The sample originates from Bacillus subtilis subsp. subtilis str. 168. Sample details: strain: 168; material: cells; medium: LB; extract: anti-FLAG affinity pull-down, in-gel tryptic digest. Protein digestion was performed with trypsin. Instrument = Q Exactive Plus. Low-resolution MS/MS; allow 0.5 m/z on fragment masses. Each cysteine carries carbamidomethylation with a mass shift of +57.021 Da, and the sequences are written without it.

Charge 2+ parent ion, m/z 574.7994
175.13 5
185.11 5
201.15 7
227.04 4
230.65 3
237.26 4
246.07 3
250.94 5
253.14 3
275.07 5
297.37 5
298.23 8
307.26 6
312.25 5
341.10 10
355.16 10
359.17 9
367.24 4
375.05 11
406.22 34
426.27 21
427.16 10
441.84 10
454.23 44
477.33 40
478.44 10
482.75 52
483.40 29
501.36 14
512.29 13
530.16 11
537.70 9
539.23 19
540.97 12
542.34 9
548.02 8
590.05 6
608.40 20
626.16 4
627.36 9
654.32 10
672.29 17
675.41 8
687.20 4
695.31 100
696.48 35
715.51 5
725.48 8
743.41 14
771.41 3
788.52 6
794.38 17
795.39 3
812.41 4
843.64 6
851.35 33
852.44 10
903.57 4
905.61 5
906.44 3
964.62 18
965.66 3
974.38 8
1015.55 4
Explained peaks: {"175.13": "y1 +R", "246.07": "y2 +A", "406.22": "y3 +C", "477.33": "y4 +A", "608.40": "y5 +M", "695.31": "y6 +S", "794.38": "y7 +V", "851.35": "y8 +G", "964.62": "y9 +L", "482.75": "y9²⁺", "539.23": "y10²⁺ +I", "185.11": "b2 +AI", "298.23": "b3 +L", "355.16": "b4 +G", "454.23": "b5 +V", "672.29": "b7 +SM", "743.41": "b8 +A", "903.57": "b9 +C", "974.38": "b10 +A", "654.32": "b7-H2O", "725.48": "b8-H2O", "715.51": "a8", "426.27": "y8²⁺ or a5", "478.44": "y4 M+1", "696.48": "y6 M+1", "795.39": "y7 M+1", "852.44": "y8 M+1", "965.66": "y9 M+1"}
Peptide: AILGVSMACAR
Confidence: 0.99
Modified residues: only the fixed ones
Formula: C47H85N15O14S2
Calculated monoisotopic mass: 1147.5842 Da
Precursor mass error: +0.1 ppm
Share of listed intensity explained: 68%
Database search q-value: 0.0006
Protein: Enolase (eno, P37869)
Residues whose order the peaks leave open: none